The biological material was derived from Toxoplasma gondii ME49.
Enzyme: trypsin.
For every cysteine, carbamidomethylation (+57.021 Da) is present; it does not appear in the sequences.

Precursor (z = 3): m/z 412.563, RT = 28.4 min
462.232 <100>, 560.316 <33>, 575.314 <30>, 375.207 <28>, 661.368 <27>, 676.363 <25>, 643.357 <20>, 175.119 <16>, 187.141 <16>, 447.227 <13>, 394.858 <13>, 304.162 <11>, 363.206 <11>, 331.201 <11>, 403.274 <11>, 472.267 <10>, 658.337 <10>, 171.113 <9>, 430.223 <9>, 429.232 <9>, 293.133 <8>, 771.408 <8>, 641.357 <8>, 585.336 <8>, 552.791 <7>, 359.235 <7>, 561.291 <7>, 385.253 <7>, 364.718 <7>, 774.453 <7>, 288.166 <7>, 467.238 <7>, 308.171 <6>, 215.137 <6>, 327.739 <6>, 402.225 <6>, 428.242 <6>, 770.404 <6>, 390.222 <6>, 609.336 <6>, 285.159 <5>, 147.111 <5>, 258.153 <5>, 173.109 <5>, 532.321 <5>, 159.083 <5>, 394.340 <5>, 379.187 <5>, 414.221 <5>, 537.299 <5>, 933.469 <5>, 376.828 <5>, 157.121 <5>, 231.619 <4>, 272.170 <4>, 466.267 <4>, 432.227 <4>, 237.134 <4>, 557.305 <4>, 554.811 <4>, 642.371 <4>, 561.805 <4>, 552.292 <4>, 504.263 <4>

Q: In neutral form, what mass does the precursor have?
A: Using (m/z − 1.00728) × 3, the mass is 1234.667 Da.

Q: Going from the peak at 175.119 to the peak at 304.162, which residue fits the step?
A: The separation is 129.043, consistent with glutamate (E) at residue mass 129.043.

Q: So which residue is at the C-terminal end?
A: Arginine, R.

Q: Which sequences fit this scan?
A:
1) KFNGITLSAER (0.99)

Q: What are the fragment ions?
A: {"y1": 175.119, "y2": 304.162, "y4": 462.232, "y4++": 231.619, "y5": 575.314, "y6": 676.363, "b5": 560.316, "b6": 661.368, "b7": 774.453, "y5-H2O": 557.305, "b6-H2O": 643.357, "a5": 532.321, "GI internal": 171.113, "IT internal": 215.137, "FNGI internal": 432.227}

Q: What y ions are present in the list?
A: y1, y2, y4, y5 and y6.

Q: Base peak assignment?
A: m/z 462.232 is labelled y4, which refers to the last 4 residues (SAER), charge 1+.

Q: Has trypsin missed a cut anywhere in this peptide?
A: Total missed: 1 (after K1).

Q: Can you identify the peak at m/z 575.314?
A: Ion: y5. m/z: 575.314. Corresponds to the last 5 residues (LSAER), charge 1+.